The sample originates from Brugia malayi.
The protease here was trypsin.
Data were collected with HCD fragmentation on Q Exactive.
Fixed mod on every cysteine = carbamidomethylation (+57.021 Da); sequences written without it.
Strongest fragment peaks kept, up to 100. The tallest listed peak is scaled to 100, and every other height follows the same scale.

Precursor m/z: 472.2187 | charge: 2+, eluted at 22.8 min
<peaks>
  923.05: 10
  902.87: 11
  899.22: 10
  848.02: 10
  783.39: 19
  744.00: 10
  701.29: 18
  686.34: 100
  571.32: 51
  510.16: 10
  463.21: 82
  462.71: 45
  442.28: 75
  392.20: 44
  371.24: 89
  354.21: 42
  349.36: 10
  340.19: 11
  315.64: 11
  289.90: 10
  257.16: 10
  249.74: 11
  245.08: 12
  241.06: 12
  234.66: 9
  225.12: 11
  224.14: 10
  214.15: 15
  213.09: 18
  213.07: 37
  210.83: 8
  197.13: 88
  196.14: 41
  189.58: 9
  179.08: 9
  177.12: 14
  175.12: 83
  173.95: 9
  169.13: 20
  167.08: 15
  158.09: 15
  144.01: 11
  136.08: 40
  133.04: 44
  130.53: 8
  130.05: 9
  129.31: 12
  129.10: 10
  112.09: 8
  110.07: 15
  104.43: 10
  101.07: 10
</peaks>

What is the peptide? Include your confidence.
CPDEAPVR, very strong

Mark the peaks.
  133.04 a1
  158.09 y1-NH3
  169.13 int(PV-CO)
  175.12 y1
  197.13 int(PV)
  213.09 int(PD)
  245.08 int(DE)
  257.16 y2-NH3
  354.21 y3-NH3
  371.24 y3
  392.20 y7²⁺
  442.28 y4
  463.21 prec-H2O²⁺
  571.32 y5
  686.34 y6
  783.39 y7

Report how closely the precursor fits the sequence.
Calculation gives m/z 472.2187, hence an error of -0.1 ppm.